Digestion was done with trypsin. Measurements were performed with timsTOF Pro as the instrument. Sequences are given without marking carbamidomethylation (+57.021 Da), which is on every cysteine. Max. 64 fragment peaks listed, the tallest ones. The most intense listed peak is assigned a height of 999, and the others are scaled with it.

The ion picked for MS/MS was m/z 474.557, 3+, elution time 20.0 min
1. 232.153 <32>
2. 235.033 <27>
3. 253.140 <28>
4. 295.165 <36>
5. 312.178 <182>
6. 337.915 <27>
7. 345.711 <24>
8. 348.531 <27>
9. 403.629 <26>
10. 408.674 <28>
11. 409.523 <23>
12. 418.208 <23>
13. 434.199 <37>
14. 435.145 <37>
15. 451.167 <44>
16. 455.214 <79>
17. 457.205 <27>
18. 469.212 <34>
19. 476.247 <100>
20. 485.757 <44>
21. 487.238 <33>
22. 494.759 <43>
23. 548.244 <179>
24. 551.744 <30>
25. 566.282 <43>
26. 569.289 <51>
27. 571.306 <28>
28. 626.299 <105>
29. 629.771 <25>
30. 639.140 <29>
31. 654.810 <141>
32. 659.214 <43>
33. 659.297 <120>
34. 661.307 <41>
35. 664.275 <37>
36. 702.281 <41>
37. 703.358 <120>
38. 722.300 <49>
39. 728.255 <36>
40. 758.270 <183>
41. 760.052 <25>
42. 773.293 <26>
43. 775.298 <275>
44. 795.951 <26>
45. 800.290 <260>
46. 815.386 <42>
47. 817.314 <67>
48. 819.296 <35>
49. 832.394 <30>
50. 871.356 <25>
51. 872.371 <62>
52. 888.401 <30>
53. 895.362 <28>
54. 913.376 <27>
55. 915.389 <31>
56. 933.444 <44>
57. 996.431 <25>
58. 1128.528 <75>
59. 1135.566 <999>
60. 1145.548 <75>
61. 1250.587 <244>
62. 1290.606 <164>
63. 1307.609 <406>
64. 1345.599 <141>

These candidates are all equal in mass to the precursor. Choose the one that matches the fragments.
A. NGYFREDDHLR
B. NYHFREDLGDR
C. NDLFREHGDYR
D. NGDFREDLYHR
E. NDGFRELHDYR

D, NGDFREDLYHR.

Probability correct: 99%
Explained peaks: 312.178 [y_2], 408.674 [b_7-H2O 2+], 494.759 [y_7 2+], 548.244 [int. DFRE], 571.306 [y_4-NH3], 702.281 [b_6-NH3], 703.358 [y_5], 817.314 [b_7-NH3], 832.394 [y_6], 1135.566 [y_8], 1250.587 [y_9], 1290.606 [y_10-NH3], 1307.609 [y_10]